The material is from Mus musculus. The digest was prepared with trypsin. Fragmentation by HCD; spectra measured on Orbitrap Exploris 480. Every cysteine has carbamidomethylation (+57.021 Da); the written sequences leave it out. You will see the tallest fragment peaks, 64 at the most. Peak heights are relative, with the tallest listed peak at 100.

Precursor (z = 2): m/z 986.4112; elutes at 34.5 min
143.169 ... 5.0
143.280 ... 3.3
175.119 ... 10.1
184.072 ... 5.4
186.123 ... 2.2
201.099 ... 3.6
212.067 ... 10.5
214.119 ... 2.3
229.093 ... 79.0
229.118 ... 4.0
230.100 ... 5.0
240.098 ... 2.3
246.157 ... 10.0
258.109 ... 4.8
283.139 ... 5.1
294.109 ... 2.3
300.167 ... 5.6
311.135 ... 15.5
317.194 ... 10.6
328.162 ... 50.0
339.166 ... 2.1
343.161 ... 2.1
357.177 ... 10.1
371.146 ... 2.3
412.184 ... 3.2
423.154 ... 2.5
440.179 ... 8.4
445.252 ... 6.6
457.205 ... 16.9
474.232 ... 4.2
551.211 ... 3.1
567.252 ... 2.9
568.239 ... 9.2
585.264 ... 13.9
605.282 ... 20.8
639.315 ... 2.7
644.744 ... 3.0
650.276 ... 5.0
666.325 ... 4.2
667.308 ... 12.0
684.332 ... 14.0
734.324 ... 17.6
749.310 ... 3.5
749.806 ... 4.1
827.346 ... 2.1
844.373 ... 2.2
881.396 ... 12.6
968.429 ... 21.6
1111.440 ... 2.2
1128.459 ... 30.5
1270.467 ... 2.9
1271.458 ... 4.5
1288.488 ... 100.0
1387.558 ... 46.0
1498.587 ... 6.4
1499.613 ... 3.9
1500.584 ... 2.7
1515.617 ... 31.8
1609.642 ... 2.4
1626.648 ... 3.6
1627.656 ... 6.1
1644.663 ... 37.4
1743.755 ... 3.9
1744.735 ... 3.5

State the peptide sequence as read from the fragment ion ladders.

In neutral form, the 2+ precursor at m/z 986.4112 has a mass of 1970.808 Da.

The y series is read from the C-terminus and starts from water plus a proton (19.018):
y1 175.119: +156.101 = R
y2 246.157: +71.038 = A
y3 317.194: +71.037 = A
y4 445.252: +128.058 = Q
y5 605.282: +160.030 = C(+57.02)
y6 734.324: +129.042 = E
y7 881.396: +147.072 = F
y8 968.429: +87.033 = S
y9 1128.459: +160.030 = C(+57.02)
y10 1288.488: +160.029 = C(+57.02)
y11 1387.558: +99.070 = V
y12 1515.617: +128.059 = Q
y13 1644.663: +129.046 = E
MH+ - last y ion: 327.15 = a gap (residues unknown)

b series, read from the N-terminus, beginning at a proton (1.007):
b2 229.093: +228.086 = possibly M + P, or N + N (order not shown)
b3 328.162: +99.069 = V
b4 457.205: +129.043 = E
b5 585.264: +128.059 = Q
b6 684.332: +99.068 = V

Reading, N- to C-terminus: (228.086 Da)VEQVCCSFECQAAR (unresolved stretches are given as masses).

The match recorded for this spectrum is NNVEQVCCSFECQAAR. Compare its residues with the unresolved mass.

- NN: calculated 228.086, observed 228.086
Calculated mass 1970.803 Da; observed 1970.808 Da.

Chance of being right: 99%
Identified fragments:
- y1, 175.119
- internal NV-CO, 186.123
- a2, 201.099
- b2-NH3, 212.067
- internal NV, 214.119
- b2, 229.093
- internal VE, 229.118
- internal EQ-H2O, 240.098
- y2, 246.157
- internal EQ, 258.109
- a3, 300.167
- b3-NH3, 311.135
- y3, 317.194
- b3, 328.162
- internal VEQ-H2O, 339.166
- internal NVE, 343.161
- internal VEQ, 357.177
- b4-NH3, 440.179
- y4, 445.252
- b4, 457.205
- b5-H2O, 567.252
- b5-NH3, 568.239
- b5, 585.264
- y5, 605.282
- y10++, 644.744
- b6-H2O, 666.325
- b6-NH3, 667.308
- b6, 684.332
- y6, 734.324
- y12-H2O++, 749.310
- y12-H2O++ iso1, 749.806
- y7, 881.396
- y8, 968.429
- y9-NH3, 1111.440
- y9, 1128.459
- y10-H2O, 1270.467
- y10-NH3, 1271.458
- y10, 1288.488
- y11, 1387.558
- y12-NH3, 1498.587
- y12, 1515.617
- y13-H2O, 1626.648
- y13-H2O iso1, 1627.656
- y13, 1644.663